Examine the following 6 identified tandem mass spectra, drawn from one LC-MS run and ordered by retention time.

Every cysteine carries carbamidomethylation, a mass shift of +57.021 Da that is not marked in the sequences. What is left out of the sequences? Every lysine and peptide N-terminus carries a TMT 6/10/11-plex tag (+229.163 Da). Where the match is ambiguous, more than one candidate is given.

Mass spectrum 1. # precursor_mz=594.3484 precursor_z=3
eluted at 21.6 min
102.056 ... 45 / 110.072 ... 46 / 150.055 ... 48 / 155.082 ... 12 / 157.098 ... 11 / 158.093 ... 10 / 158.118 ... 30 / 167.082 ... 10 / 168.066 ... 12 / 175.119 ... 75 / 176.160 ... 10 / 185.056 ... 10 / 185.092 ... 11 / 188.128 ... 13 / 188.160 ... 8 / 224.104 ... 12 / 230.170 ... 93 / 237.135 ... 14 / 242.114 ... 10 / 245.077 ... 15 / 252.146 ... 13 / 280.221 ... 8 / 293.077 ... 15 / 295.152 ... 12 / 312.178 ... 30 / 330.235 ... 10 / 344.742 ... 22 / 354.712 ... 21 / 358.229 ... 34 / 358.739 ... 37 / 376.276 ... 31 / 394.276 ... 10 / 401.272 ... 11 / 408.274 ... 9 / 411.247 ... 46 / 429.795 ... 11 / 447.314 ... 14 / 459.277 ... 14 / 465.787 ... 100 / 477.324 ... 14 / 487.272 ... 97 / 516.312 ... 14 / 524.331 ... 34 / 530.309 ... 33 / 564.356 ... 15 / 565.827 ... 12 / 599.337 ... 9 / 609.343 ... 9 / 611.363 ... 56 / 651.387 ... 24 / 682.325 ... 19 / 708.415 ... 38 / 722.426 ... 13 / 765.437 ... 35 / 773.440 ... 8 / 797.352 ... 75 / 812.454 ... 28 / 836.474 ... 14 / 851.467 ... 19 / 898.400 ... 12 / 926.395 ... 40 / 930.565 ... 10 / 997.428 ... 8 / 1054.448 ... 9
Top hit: KEVDEASSTK
Match confidence: high, 99%
Other candidates: -
Formula: C68[13C]12H136N15[15N]3O26; Cleavages seen: 8 of 9; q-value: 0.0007; Protein: Protein PRRC2C (Prrc2c, Q3TLH4); Species: Mus musculus
Annotated peaks: 102.06 = imm. E | 230.17 = cleaved tag | 358.74 = b2(2+) | 376.28 = y1 | 408.27 = b3(2+) | 465.79 = b4(2+) | 477.32 = y2 | 530.31 = b5(2+) | 564.36 = y3 | 565.83 = b6(2+) | 609.34 = b7(2+) | 651.39 = y4 | 722.43 = y5 | 851.47 = y6 | 930.57 = b4

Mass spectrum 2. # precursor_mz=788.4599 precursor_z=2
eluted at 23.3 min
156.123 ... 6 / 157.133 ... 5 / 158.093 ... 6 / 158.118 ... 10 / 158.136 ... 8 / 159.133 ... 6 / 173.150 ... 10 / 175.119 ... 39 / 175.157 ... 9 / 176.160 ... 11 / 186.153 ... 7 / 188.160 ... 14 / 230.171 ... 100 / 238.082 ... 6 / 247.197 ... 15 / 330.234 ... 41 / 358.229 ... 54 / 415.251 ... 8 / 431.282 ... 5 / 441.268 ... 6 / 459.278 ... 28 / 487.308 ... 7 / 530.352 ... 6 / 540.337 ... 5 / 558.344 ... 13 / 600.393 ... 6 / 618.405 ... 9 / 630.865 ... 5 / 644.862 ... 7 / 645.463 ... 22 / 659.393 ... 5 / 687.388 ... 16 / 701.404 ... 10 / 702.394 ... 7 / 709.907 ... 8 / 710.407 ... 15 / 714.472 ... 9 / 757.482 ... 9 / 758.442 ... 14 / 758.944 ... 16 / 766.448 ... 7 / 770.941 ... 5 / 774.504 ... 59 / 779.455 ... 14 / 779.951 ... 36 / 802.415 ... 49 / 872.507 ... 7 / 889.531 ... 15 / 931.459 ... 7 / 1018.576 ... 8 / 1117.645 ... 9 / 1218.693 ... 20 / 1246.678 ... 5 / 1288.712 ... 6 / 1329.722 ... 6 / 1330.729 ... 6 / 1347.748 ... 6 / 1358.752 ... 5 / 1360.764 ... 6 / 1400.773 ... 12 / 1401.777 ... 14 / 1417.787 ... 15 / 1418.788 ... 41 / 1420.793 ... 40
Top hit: QTVEDEKLR
Match confidence: high, 99%
Other candidates: -
Formula: C62[13C]8H120N16[15N]2O22; Cleavages seen: 8 of 8; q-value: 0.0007
Annotated peaks: 158.09 = y1-17 | 175.12 = y1 | 230.17 = cleaved tag | 330.23 = a1 | 358.23 = b1 | 431.28 = a2 | 441.27 = b2-18 | 459.28 = b2 | 487.31 = int(EK) | 530.35 = a3 | 540.34 = b3-18 | 558.34 = b3 | 600.39 = int(EKL) | 644.86 = b7(2+) | 645.46 = y3 | 659.39 = a4 | 687.39 = b4 | 701.40 = b8(2+) | 757.48 = y4-17 | 774.50 = y4 | 779.46 = p-18(2+) | 779.95 = p-17(2+) | 802.42 = b5 | 872.51 = y5-17 | 889.53 = y5 | 931.46 = b6 | 1018.58 = y6 | 1117.65 = y7 | 1218.69 = y8 | 1288.71 = b7

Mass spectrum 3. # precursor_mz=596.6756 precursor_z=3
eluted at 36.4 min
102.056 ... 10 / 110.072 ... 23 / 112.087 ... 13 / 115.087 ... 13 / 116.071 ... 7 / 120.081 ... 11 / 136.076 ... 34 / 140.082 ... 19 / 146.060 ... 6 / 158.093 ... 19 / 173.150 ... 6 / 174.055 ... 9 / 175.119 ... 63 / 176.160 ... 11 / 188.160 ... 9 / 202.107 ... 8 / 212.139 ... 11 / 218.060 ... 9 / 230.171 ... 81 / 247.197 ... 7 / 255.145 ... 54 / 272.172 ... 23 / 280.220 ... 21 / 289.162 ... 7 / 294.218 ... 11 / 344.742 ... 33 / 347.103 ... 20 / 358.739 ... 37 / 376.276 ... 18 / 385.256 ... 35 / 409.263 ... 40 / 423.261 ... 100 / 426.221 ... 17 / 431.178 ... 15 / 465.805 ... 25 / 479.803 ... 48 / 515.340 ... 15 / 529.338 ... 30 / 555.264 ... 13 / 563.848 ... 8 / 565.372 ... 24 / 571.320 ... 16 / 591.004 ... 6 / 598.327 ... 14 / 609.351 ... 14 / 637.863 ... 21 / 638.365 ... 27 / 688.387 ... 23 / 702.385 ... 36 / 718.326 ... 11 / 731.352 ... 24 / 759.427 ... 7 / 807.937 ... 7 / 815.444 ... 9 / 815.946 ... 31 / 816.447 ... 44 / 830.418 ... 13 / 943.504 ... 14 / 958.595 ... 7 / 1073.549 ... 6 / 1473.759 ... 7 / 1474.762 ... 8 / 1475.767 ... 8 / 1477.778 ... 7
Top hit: KEELVCGELPR
Match confidence: high, 99%
Other candidates: -
Formula: C72[13C]8H136N18[15N]2O23S; Cleavages seen: 10 of 10; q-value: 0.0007; Protein: Xin actin-binding repeat-containing protein 1 (Xirp1, O70373); Species: Mus musculus
Annotated peaks: 102.06 = imm. E | 112.09 = imm. R-17 | 158.09 = y1-17 | 175.12 = y1 | 218.06 = int(CG) | 230.17 = cleaved tag | 255.15 = y2-17 | 272.17 = y2 | 294.22 = b1(2+) | 347.10 = int(CGE) | 358.74 = b2(2+) | 385.26 = y3 | 423.26 = b3(2+) | 479.80 = b4(2+) | 529.34 = b5(2+) | 571.32 = y5 | 591.00 = p-17(3+) | 609.35 = b6(2+) | 637.86 = b7(2+) | 638.37 = b7(2+) M+1 | 702.39 = b8(2+) | 731.35 = y6 | 830.42 = y7 | 943.50 = y8 | 958.60 = b4

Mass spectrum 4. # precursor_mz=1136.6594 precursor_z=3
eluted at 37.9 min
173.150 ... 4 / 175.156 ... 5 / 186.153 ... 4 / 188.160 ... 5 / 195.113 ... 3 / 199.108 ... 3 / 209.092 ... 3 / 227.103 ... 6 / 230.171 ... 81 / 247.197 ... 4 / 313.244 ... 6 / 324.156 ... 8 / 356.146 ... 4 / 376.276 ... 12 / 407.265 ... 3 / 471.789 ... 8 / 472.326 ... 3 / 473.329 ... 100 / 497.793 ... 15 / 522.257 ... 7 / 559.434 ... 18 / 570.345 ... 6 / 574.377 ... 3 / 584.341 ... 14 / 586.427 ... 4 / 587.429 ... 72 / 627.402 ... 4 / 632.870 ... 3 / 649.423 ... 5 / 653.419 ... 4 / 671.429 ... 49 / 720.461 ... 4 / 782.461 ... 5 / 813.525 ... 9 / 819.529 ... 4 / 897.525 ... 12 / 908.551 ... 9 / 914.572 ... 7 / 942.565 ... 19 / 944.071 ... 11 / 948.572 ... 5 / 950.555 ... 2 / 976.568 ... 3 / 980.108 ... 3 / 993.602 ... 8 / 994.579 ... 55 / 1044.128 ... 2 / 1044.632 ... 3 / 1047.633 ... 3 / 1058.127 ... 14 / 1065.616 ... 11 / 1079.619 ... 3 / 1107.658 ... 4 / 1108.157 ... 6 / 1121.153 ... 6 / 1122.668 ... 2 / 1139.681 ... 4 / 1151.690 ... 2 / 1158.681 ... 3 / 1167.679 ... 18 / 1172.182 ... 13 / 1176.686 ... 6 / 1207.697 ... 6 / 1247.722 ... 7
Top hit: KPEEPQPPPKAVEVEAPPEPTPK
Match confidence: high, 99%
Other candidates: -
Formula: C145[13C]16H259N31[15N]4O44; Cleavages seen: 17 of 22; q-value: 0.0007; Protein: Titin (Ttn, A2ASS6); Species: Mus musculus
Annotated peaks: 195.11 = int(PP) | 199.11 = int(PT) | 209.09 = int(PE-18) | 227.10 = int(PE) | 230.17 = cleaved tag | 324.16 = int(PPE) | 356.15 = int(PEE) | 376.28 = y1 | 407.27 = b3(2+) | 471.79 = b4(2+) | 473.33 = y2 | 497.79 = y7(2+) | 522.26 = int(PPEPT) | 559.43 = a1 | 574.38 = y3 | 584.34 = b6(2+) | 587.43 = b1 | 632.87 = b7(2+) | 649.42 = int(PPPK) | 653.42 = y4-18 | 671.43 = y4 | 720.46 = int(PPPKA) | 782.46 = y5-18 | 813.53 = b3 | 819.53 = int(PPPKAV) | 897.53 = y6 | 908.55 = b10(2+) | 914.57 = a4 | 942.57 = b4 | 944.07 = b11(2+) | 976.57 = y7-18 | 993.60 = b12(2+) | 994.58 = y7 | 1058.13 = b13(2+) | 1065.62 = y8 | 1107.66 = b14(2+) | 1108.16 = b14(2+) M+1 | 1121.15 = y17(2+) | 1139.68 = a6 | 1167.68 = b6 | 1172.18 = b15(2+) | 1207.70 = b16(2+)

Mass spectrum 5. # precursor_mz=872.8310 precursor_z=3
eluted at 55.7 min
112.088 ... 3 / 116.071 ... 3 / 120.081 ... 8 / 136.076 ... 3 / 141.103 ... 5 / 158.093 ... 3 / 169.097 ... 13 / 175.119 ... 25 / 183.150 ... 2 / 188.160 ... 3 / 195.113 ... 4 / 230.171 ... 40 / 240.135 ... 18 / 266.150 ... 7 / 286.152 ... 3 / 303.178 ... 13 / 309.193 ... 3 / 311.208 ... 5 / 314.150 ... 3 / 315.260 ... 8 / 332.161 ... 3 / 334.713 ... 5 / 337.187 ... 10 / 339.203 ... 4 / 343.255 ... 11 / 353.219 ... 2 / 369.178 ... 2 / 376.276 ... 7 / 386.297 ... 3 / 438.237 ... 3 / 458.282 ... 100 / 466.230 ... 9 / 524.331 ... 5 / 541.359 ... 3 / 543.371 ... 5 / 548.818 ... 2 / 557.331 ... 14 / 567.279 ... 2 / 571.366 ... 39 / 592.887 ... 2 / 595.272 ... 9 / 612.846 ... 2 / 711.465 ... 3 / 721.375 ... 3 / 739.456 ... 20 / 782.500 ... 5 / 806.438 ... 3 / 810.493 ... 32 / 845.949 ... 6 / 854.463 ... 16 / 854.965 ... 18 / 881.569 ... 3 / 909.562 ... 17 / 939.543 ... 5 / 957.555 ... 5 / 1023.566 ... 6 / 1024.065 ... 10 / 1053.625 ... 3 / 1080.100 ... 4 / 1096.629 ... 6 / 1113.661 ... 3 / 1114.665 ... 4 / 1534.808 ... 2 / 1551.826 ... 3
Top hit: LDIPAAVPPAAEEPSFLQPLRR
Match confidence: fairly high, 90%
Other candidates: -
Formula: C117[13C]4H195N30[15N]O33; Cleavages seen: 10 of 21; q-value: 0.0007; Protein: Inactive rhomboid protein 1 (Rhbdf1, Q6PIX5); Species: Mus musculus
Annotated peaks: 112.09 = imm. R-17 | 120.08 = imm. F | 141.10 = int(PA-28) | 158.09 = y1-17 | 169.10 = int(PA) | 175.12 = y1 | 195.11 = int(PP) | 230.17 = cleaved tag | 240.14 = int(PAA) | 266.15 = int(PPA) | 314.15 = int(PSF-18) | 315.26 = a1 | 332.16 = int(PSF) | 337.19 = int(PPAA) | 339.20 = int(LQP) | 343.26 = b1 | 353.22 = int(IPAA) | 369.18 = int(PAAE) | 458.28 = b2 | 466.23 = int(PPAAE) | 524.33 = y4-17 | 541.36 = y4 | 543.37 = a3 | 548.82 = y9-17(2+) | 557.33 = y9(2+) | 571.37 = b3 | 595.27 = int(PPAAEE) | 612.85 = y10-18(2+) | 711.47 = a5 | 739.46 = b5 | 782.50 = y6 | 810.49 = b6 | 845.95 = y15-17(2+) | 854.46 = y15(2+) | 854.97 = y15(2+) M+1 | 881.57 = a7 | 909.56 = b7 | 1023.57 = y19(2+) | 1024.07 = y19(2+) M+1 | 1080.10 = y20(2+) | 1096.63 = y9-17 | 1113.66 = y9 | 1114.67 = y9 M+1

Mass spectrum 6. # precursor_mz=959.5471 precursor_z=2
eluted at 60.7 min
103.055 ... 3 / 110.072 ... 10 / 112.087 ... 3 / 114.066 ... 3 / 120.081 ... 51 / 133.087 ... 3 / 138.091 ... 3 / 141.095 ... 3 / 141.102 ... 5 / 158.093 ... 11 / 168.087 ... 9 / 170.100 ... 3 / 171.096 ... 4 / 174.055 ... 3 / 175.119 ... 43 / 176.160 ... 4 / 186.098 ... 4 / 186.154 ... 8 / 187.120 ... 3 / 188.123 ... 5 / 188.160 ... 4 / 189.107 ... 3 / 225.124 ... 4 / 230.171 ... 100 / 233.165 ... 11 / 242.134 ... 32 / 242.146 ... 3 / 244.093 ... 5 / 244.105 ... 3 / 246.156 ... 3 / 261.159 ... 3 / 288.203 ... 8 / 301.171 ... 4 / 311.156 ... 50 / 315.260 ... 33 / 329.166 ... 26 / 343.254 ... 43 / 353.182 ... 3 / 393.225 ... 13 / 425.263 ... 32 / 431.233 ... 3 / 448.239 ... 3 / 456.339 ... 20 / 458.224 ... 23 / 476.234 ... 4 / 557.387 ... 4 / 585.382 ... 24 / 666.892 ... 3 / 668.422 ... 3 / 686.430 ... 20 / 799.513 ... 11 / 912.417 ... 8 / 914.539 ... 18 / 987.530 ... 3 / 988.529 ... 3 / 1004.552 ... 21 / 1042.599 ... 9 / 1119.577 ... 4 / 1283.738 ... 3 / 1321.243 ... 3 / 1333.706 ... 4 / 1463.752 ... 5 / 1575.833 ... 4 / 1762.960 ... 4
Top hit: LLETIDQLQLEFAR
Match confidence: high, 99%
Other candidates: -
Formula: C84[13C]4H145N20[15N]O26; Cleavages seen: 11 of 13; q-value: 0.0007; Protein: Alpha-actinin-3 (Actn3, O88990); Species: Mus musculus
Annotated peaks: 112.09 = imm. R-17 | 120.08 = imm. F | 158.09 = y1-17 | 175.12 = y1 | 230.17 = cleaved tag | 244.09 = int(DQ) | 246.16 = y2 | 315.26 = a1 | 343.25 = b1 | 393.23 = y3 | 456.34 = b2 | 458.22 = int(TIDQ) | 557.39 = a3 | 585.38 = b3 | 668.42 = b4-18 | 686.43 = b4 | 799.51 = b5 | 914.54 = b6 | 987.53 = y8-17 | 988.53 = y8-17 M+1 | 1004.55 = y8 | 1042.60 = b7 | 1119.58 = y9 | 1283.74 = b9 | 1333.71 = y11 | 1575.83 = y13

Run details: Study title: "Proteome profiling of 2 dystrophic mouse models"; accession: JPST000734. This sample is of Mus musculus origin. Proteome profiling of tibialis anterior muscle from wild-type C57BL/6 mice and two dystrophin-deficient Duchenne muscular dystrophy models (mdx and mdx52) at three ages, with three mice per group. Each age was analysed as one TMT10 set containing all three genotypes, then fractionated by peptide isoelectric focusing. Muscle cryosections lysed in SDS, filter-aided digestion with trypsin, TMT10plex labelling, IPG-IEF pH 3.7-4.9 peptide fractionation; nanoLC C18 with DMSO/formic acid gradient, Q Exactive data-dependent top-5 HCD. The sample: strain: C57BL/6 background; material: tibialis anterior muscle; health: mixed: healthy and Duchenne muscular dystrophy models; time: 16 weeks of age; multiplexed genotypes: wild type, mdx, mdx52 (3 mice each); fraction: IEF fraction 63. Peptides were produced with trypsin as the protease. Instrument: Q Exactive, HCD.